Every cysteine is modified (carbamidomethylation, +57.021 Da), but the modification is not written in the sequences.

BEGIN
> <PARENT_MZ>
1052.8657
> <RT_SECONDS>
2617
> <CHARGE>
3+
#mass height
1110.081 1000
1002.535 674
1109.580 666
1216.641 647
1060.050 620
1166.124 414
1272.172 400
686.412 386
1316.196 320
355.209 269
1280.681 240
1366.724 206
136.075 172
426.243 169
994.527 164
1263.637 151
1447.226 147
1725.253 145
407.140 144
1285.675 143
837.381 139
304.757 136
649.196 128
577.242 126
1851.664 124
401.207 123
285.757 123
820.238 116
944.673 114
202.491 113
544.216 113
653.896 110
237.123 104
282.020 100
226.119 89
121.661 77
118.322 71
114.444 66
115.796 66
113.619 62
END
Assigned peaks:
686.412 → y14 2+
1002.535 → y21 2+
1060.050 → y22 2+
1109.580 → y23 2+
1166.124 → y24 2+
1216.641 → y25 2+
1280.681 → y26 2+
1316.196 → y27 2+
1366.724 → y28 2+
1272.172 → y26-NH3 2+
407.140 → b3-H2O
237.123 → a2
136.075 → immonium Y
1110.081 → y23 2+ 13C
Putative IDs:
* YTCTAQTIVDNSSASADLVVRGPPGPPGGLR [90%]
PTMs: only the fixed ones
Elemental formula: C134H218N40O46S
Calculated monoisotopic mass: 3155.5670 Da
Error: +2.6 ppm
Share of listed intensity explained: 65%
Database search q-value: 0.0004
Measured neutral mass: 3155.575 Da
Order taken from the database: Y1-C3, N11-D17, L18-R31

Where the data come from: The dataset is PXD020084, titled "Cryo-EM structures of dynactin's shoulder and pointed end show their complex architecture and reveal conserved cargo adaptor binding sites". Derived from Homo sapiens. Recorded for this sample: run type: fraction series; material: purified dynactin complex from brain; treatment: BS3 crosslinking; dose: 1.5 mM BS3; time: 2 hours crosslinking at 4 °C; extract: peptide size exclusion crosslink enrichment; fraction: SEC fraction 10. The digestion used trypsin. Acquisition was done on Orbitrap Fusion Lumos.